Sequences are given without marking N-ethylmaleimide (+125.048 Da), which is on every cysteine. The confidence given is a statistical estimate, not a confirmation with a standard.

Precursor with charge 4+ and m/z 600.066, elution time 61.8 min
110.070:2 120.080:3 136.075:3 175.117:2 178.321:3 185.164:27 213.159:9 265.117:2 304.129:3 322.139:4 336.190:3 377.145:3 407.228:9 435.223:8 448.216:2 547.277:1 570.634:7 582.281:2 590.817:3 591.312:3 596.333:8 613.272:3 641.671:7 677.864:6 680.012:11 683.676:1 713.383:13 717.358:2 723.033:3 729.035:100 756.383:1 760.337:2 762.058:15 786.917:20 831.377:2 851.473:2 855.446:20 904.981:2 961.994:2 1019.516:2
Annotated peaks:
175.12	y1 +R
851.47	y7
596.33	y10++ +PSR
677.86	y11++ +Y
713.38	y12++ +A
786.92	y13++ +F
855.45	y14++ +H
570.63	y14+++
904.98	y15++ +V
961.99	y16++ +N
641.67	y16+++
1019.52	y17++ +D
680.01	y17+++
729.04	y18+++ +F
762.06	y19+++ +V
213.16	b2 +LV
185.16	a2
377.15	int. FDN
110.07	immonium H
120.08	immonium F
136.08	immonium Y
Match: LVFDNVHFAYPSRPHSEILR
ID confidence: 99%
Other contenders: n/a
Mods: none; Chemical formula: C111H165N31O29; Calculated monoisotopic mass: 2396.2389 Da; Backbone bonds with an ion: 12 of 19; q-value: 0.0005; Residues the ladder does not order: P11-R13, P14-L19

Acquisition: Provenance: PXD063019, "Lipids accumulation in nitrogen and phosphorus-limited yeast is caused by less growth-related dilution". Species in the dataset: Yarrowia lipolytica and Rhodotorula toruloides. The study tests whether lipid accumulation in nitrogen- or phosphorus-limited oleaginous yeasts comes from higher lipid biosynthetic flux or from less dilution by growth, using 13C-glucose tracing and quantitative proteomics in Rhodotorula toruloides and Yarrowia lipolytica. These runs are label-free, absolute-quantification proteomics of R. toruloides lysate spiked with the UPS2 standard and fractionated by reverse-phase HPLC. Conditions of this sample: strain: IFO0880; material: cells; method: label-free data-dependent acquisition, Orbitrap Fusion Lumos. The peptides come from proteins digested with trypsin. Fragmented by HCD.